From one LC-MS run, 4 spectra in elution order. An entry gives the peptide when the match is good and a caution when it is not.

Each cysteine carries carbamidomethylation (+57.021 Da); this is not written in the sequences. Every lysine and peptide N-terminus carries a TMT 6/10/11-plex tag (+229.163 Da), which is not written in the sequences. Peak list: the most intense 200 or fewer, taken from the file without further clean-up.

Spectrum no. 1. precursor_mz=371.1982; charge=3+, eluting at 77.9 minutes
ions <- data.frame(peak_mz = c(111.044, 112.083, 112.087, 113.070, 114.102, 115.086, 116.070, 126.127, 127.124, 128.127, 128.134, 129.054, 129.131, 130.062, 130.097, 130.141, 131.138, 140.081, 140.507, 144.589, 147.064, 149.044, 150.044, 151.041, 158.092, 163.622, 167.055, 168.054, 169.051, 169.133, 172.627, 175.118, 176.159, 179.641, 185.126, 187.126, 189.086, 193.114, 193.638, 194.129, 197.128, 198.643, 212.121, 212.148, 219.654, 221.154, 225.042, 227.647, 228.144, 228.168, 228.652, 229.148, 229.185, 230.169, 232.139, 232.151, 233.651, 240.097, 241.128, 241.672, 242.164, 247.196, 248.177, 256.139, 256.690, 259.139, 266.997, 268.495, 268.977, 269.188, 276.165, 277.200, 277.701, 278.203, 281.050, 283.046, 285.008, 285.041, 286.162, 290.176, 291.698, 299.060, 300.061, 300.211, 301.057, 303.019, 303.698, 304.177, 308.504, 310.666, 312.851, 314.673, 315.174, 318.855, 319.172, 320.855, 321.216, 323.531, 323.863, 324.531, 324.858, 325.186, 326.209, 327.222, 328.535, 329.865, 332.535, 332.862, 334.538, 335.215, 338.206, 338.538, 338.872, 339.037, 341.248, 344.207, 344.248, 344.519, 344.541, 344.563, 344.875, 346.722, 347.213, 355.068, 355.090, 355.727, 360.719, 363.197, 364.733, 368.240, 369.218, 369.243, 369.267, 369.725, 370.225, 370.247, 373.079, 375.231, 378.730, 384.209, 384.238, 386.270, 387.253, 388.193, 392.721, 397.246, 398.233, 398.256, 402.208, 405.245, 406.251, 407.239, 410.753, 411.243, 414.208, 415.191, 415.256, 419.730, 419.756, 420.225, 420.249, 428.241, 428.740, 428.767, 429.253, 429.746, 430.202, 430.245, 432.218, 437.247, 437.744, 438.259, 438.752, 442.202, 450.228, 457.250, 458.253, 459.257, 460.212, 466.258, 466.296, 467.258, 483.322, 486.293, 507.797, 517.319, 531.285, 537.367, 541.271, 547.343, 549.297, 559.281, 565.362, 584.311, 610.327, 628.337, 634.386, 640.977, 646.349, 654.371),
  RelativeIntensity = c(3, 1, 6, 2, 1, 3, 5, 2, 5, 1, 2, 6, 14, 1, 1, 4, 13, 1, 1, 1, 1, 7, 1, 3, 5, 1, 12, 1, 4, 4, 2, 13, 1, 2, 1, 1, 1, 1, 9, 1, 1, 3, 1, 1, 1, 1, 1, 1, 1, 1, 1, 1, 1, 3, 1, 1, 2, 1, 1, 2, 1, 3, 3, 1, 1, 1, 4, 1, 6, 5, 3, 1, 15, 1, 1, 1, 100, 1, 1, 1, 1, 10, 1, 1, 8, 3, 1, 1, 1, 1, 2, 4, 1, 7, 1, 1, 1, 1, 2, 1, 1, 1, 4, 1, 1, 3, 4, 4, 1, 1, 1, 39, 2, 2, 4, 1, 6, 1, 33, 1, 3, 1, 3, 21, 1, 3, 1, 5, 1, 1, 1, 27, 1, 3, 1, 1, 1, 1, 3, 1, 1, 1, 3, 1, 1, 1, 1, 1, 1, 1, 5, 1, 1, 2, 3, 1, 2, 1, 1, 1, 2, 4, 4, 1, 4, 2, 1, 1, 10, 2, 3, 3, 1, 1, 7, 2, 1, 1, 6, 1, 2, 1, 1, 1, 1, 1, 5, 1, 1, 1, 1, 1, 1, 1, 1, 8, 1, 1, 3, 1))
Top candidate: RPVS(+79.97)STR
Est. probability: 0.98
Formula: C40[13C]4H80N14[15N]O16P
Fragment assignments: {"112.09": "immonium R-NH3", "126.13": "reporter ion", "127.12": "reporter ion", "128.13": "reporter ion", "128.13": "reporter ion", "129.13": "reporter ion", "130.14": "reporter ion", "131.14": "reporter ion", "158.09": "y_1-NH3", "175.12": "y_1", "193.64": "b_1²⁺", "230.17": "cleaved tag", "233.65": "b_2-NH3²⁺", "242.16": "b_2²⁺", "259.14": "y_2-NH3", "276.17": "y_2", "291.70": "b_3²⁺", "314.67": "y_6-H3PO4²⁺", "315.17": "y_6-H3PO4²⁺ isotope", "326.21": "b_4-H3PO4²⁺", "338.54": "prec-H3PO4³⁺", "338.87": "prec-H3PO4³⁺ isotope", "363.20": "y_3", "386.27": "b_1", "420.25": "b_6-H3PO4²⁺", "432.22": "y_4-H3PO4", "466.30": "b_2-NH3", "483.32": "b_2", "531.29": "y_5-H3PO4", "565.36": "b_3-NH3", "628.34": "y_6-H3PO4"}

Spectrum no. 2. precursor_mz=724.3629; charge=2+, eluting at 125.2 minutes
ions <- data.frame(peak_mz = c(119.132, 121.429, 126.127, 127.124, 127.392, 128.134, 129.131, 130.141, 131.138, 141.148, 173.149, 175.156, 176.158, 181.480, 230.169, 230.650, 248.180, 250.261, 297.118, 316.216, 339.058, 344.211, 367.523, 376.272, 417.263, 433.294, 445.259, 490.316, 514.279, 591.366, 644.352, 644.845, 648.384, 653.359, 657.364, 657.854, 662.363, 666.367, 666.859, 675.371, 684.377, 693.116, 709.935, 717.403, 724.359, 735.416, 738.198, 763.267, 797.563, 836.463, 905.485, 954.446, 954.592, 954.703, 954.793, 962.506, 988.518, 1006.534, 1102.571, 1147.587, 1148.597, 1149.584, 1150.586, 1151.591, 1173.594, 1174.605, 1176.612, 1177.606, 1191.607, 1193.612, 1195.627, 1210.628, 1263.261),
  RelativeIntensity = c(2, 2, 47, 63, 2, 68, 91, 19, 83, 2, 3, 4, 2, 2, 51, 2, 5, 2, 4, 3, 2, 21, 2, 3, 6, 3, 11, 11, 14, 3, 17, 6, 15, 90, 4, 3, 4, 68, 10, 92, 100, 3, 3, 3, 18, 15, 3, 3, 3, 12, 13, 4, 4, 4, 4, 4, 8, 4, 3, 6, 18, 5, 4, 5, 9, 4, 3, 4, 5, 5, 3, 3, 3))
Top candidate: NTS(+79.97)TSGTGGK
Est. probability: 0.98
Formula: C50[13C]8H101N14[15N]2O24P
Fragment assignments: {"126.13": "reporter ion", "127.12": "reporter ion", "128.13": "reporter ion", "129.13": "reporter ion", "130.14": "reporter ion", "131.14": "reporter ion", "230.17": "cleaved tag", "316.22": "a_1", "344.21": "b_1", "376.27": "y_1", "417.26": "a_2", "433.29": "y_2", "445.26": "b_2", "490.32": "y_3", "514.28": "b_3-H3PO4", "591.37": "y_4", "648.38": "y_5", "675.37": "prec-H3PO4²⁺", "717.40": "y_6-H2O", "724.36": "prec²⁺", "735.42": "y_6", "836.46": "y_7", "905.49": "y_8-H3PO4", "1006.53": "y_9-H3PO4"}

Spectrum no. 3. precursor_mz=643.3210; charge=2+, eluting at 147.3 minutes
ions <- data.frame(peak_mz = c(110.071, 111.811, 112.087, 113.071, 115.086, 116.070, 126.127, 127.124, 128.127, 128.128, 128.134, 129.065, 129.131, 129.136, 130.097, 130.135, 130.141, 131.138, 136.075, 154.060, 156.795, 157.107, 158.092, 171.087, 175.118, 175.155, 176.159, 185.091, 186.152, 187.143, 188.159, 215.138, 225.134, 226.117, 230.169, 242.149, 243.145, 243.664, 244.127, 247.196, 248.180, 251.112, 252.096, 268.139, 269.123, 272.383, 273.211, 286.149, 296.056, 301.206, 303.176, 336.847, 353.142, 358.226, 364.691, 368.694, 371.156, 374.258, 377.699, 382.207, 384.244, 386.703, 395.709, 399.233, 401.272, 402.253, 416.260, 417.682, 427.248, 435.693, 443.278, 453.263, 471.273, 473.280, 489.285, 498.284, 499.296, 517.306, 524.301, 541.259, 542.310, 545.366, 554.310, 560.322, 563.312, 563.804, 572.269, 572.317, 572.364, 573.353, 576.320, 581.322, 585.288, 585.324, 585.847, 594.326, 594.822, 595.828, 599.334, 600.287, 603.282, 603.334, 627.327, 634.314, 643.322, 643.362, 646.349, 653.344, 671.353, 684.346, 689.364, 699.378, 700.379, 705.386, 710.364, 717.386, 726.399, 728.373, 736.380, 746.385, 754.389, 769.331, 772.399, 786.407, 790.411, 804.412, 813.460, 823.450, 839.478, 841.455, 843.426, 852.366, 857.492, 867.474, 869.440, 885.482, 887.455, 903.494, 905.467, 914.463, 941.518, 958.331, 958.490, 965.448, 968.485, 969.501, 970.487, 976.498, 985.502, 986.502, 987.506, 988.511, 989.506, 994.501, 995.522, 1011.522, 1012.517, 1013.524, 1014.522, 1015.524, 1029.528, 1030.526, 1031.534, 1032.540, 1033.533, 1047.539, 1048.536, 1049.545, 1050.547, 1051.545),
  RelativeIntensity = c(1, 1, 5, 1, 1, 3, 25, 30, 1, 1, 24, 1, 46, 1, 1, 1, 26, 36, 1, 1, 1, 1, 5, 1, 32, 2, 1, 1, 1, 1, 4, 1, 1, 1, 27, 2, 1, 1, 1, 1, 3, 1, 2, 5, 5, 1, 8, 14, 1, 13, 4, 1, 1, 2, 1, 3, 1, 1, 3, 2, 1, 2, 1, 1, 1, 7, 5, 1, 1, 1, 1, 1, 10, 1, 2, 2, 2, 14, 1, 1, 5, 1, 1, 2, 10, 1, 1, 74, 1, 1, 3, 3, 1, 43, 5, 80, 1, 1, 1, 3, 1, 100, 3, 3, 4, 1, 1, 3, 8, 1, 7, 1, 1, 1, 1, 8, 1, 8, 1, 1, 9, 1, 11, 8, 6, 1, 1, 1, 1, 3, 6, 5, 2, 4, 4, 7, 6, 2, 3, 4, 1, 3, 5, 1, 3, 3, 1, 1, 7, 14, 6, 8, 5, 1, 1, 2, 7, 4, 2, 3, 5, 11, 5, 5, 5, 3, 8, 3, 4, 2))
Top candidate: ATS(+79.97)AETIQR
Est. probability: 0.98
Formula: C47[13C]4H90N14[15N]O21P
Fragment assignments: {"112.09": "immonium R-NH3", "126.13": "reporter ion", "127.12": "reporter ion", "128.13": "reporter ion", "128.13": "reporter ion", "128.13": "reporter ion", "129.13": "reporter ion", "129.14": "reporter ion", "130.14": "reporter ion", "130.14": "reporter ion", "131.14": "reporter ion", "157.11": "y_1-H2O", "158.09": "y_1-NH3", "175.12": "y_1", "230.17": "cleaved tag", "273.21": "a_1", "286.15": "y_2-NH3", "301.21": "b_1", "303.18": "y_2", "374.26": "a_2", "384.24": "b_2-H2O", "399.23": "y_3-NH3", "402.25": "b_2", "416.26": "y_3", "471.27": "b_3-H3PO4", "499.30": "y_4-H2O", "517.31": "y_4", "541.26": "a_3", "542.31": "b_4-H3PO4", "594.33": "prec-H3PO4²⁺", "634.31": "prec-H2O²⁺", "643.32": "prec²⁺", "646.35": "y_5", "671.35": "b_5-H3PO4", "699.38": "y_6-H2O", "717.39": "y_6", "769.33": "b_5", "772.40": "b_6-H3PO4", "786.41": "y_7-H3PO4", "852.37": "b_6-H2O", "885.48": "b_7-H3PO4", "887.46": "y_8-H3PO4", "965.45": "b_7-H2O"}

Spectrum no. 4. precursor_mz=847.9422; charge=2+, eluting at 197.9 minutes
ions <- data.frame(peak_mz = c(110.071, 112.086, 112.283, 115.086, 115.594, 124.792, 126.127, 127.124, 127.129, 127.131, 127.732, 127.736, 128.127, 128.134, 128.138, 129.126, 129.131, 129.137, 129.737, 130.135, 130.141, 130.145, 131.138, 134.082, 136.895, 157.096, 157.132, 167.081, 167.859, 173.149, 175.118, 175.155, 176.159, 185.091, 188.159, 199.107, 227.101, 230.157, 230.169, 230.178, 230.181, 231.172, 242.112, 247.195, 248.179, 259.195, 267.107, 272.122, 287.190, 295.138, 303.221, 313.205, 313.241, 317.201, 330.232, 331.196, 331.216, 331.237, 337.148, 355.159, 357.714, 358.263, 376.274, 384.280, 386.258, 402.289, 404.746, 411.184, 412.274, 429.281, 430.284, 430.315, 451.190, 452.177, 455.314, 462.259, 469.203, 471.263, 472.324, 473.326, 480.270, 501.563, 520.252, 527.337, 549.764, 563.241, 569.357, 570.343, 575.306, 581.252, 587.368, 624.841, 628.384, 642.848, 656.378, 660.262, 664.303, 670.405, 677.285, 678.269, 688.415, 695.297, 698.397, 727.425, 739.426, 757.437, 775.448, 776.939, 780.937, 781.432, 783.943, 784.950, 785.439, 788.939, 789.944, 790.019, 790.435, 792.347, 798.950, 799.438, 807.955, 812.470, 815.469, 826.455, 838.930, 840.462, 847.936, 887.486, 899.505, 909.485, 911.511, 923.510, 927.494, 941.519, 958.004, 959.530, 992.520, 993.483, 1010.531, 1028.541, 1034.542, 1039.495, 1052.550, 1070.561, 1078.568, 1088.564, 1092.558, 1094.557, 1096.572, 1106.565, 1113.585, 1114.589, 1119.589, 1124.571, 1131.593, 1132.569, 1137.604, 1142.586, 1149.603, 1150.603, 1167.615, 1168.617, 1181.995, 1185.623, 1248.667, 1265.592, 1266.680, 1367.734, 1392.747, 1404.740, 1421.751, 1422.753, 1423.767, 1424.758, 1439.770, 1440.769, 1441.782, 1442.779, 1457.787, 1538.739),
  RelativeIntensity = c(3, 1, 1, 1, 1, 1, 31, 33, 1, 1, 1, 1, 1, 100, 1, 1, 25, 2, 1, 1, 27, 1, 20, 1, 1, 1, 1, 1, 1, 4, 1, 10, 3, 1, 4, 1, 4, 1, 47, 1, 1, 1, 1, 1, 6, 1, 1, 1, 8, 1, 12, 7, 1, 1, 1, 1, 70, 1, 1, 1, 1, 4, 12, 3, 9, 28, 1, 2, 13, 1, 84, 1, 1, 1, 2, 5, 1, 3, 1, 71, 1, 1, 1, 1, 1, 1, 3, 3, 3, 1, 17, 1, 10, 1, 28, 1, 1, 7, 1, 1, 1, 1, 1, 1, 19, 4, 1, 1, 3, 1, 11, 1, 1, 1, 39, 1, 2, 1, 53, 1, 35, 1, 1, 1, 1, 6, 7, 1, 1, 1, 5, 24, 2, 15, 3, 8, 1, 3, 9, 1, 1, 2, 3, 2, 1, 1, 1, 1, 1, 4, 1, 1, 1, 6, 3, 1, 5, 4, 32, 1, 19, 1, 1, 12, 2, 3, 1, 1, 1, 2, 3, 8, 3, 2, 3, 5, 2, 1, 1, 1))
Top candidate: TVPEPSST(+79.97)NPK
Est. probability: 0.70
Could also be: TVPEPSS(+79.97)TNPK - 0.20; TVPEPS(+79.97)STNPK - 0.05
These differ only in where the modification sits.
Fragment assignments (top candidate): {"126.13": "reporter ion", "127.12": "reporter ion", "127.13": "reporter ion", "127.13": "reporter ion", "128.13": "reporter ion", "128.13": "reporter ion", "128.14": "reporter ion", "129.13": "reporter ion", "129.13": "reporter ion", "129.14": "reporter ion", "130.14": "reporter ion", "130.14": "reporter ion", "130.15": "reporter ion", "131.14": "reporter ion", "157.10": "internal PS-CO", "167.08": "internal PS-H2O", "185.09": "internal PS", "199.11": "internal PE-CO", "227.10": "internal PE", "230.17": "cleaved tag", "231.17": "cleaved tag isotope", "272.12": "internal PSS", "303.22": "a_1", "331.22": "b_1", "358.26": "y_1-H2O", "376.27": "y_1", "402.29": "a_2", "411.18": "internal PEPS", "412.27": "b_2-H2O", "430.28": "b_2", "455.31": "y_2-H2O", "471.26": "y_7-H3PO4²⁺", "473.33": "y_2", "520.25": "y_7²⁺", "527.34": "b_3", "569.36": "y_3-H2O", "570.34": "y_3-NH3", "587.37": "y_3", "628.38": "a_4", "656.38": "b_4", "670.41": "y_4-H3PO4", "757.44": "y_5-H3PO4", "798.95": "prec-H3PO4²⁺", "812.47": "a_6", "838.93": "prec-H2O²⁺", "840.46": "b_6", "847.94": "prec²⁺", "899.51": "a_7", "909.49": "b_7-H2O", "927.49": "b_7", "941.52": "y_7-H3PO4", "1010.53": "b_8-H3PO4", "1039.50": "y_7", "1070.56": "y_8-H3PO4", "1124.57": "b_9-H3PO4", "1167.62": "y_9-H3PO4", "1168.62": "y_9-H3PO4 isotope", "1265.59": "y_9", "1266.68": "y_10-H3PO4"}

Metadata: Origin (species): Chlamydomonas reinhardtii. Cleavage enzyme: trypsin. Fragment ions were generated by HCD.